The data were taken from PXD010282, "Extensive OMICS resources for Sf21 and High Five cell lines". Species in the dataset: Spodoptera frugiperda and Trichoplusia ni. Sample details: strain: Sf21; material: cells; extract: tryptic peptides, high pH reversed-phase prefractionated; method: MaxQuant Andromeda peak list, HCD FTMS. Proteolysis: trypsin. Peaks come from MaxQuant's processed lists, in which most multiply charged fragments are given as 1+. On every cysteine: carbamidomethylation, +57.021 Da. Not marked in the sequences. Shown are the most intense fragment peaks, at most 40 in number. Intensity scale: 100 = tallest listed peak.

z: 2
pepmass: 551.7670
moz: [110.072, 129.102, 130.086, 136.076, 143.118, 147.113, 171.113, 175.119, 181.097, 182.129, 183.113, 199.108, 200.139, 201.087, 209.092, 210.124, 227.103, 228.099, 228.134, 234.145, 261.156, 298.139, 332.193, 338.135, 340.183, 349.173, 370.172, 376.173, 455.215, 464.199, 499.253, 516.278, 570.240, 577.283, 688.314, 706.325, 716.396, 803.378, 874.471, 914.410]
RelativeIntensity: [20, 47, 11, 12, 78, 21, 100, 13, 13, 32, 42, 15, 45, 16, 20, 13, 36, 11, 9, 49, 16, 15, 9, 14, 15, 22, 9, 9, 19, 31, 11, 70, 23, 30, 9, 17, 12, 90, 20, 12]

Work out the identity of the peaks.
y(1): 147.113
y(2): 234.145
y(3): 349.173
y(4): 464.199
y(5): 577.283
y(6): 706.325
y(7): 803.378
b(2): 171.113
y(1)-H2O: 129.102
y(1)-NH3: 130.086
y(6)-H2O: 688.314
y(8)-H2O: 914.410
a(2): 143.118
internal EP-CO: 199.108
internal AE: 201.087
internal EP-H2O: 209.092
internal EP: 227.103
internal AEP: 298.139
internal PEID: 455.215
internal PEIDD: 570.240

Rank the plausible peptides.
VAEPEIDDSK
Conf.: 0.99

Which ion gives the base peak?
m/z 171.113 = b(2); the first 2 residues (VA), charge 1+.

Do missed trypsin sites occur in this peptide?
Zero missed sites.